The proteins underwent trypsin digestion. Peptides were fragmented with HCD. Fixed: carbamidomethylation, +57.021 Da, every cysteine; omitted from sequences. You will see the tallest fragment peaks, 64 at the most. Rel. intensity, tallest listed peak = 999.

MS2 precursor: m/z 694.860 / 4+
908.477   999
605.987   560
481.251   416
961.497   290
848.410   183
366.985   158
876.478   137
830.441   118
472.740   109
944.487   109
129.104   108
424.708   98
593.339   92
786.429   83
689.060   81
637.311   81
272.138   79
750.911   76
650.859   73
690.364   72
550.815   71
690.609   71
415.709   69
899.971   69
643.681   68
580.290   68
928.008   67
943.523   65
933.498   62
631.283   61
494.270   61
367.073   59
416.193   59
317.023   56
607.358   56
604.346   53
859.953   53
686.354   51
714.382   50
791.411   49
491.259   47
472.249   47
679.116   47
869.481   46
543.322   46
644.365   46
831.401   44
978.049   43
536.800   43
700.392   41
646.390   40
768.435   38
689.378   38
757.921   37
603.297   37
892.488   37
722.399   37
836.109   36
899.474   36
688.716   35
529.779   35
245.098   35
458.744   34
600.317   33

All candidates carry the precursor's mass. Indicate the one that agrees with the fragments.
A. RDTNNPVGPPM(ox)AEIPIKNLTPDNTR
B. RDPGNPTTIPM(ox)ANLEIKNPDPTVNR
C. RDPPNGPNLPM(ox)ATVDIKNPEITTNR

Candidate C. Matched b and y fragment ions: 2 for A, 2 for B and 23 for C.

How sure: confident, 99%
Annotated peaks: y4 at 491.259 | y5 at 604.346 | y7 at 830.441 | y8 at 944.487 | y9++ at 536.800 | y10++ at 593.339 | y11++ at 650.859 | y12++ at 700.392 | y13++ at 750.911 | y14++ at 786.429 | y15++ at 859.953 | y16++ at 908.477 | y16+++ at 605.987 | y17+++ at 643.681 | b2 at 272.138 | b5 at 580.290 | b6 at 637.311 | b8 at 848.410 | b8++ at 424.708 | b9 at 961.497 | b9++ at 481.251 | b10++ at 529.779 | b11++ at 603.297 | y16-CH4SO++ at 876.478 | y16-H2O++ at 899.474 | y16-NH3++ at 899.971 | b8-H2O++ at 415.709 | b8-NH3++ at 416.193 | b9-H2O++ at 472.249 | a9 at 933.498 | p-H2O++++ at 690.364 | p-NH3++++ at 690.609 | internal PM(ox) at 245.098 | internal PM(ox)ATVD at 631.283